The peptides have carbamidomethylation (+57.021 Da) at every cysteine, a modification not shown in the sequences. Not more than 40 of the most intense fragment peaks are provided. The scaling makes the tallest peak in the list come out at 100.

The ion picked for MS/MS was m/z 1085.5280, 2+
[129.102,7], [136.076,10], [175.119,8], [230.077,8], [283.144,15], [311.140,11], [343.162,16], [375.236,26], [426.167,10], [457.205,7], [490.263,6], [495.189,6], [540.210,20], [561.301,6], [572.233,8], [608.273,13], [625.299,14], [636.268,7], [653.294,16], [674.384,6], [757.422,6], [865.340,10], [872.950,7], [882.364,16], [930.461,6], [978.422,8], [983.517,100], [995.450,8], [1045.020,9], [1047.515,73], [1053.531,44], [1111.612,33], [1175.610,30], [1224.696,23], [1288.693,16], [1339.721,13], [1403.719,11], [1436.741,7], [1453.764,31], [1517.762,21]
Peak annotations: 175.119 = y_1 +R | 375.236 = y_3 +SI | 490.263 = y_4 +D | 561.301 = y_5 +A | 674.384 = y_6 +L | 1047.515 = y_9 +PEM[+15.9949] | 1175.610 = y_10 +K | 1288.693 = y_11 +I | 1403.719 = y_12 +D | 1517.762 = y_13 +N | 872.950 = y_15++ +NI | 930.461 = y_16++ +D | 311.140 = b_2 +YF | 426.167 = b_3 +D | 540.210 = b_4 +N | 653.294 = b_5 +I | 882.364 = b_7 +ND | 995.450 = b_8 +I | 757.422 = y_7-CH4SO | 983.517 = y_9-CH4SO | 1111.612 = y_10-CH4SO | 1224.696 = y_11-CH4SO | 1339.721 = y_12-CH4SO | 1453.764 = y_13-CH4SO | 636.268 = b_5-NH3 | 865.340 = b_7-NH3 | 978.422 = b_8-NH3 | 283.144 = a_2 | 625.299 = a_5 | 1053.531 = p-CH4SO++ | 230.077 = internal DN | 343.162 = internal DNI | 457.205 = internal DNIN | 136.076 = immonium Y
Suggested sequence: YFDNINDIKPEM[+15.9949]LADSIR [99%]
Mods: oxidation on M12
Formula: C95H148N24O32S
Calculated monoisotopic mass: 2169.0412 Da
Explained intensity: 93%
Backbone bonds with an ion: 13 of 17

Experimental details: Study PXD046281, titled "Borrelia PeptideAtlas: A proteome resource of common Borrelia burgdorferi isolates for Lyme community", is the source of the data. The biological source of the sample is Borreliella burgdorferi. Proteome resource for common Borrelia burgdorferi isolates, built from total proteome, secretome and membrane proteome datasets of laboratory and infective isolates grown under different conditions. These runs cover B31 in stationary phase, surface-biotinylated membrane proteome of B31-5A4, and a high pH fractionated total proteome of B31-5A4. Conditions of this sample: run type: fraction series; strain: B31-5A4; extract: total proteome, high pH reversed-phase fractionation; fraction: fraction 4.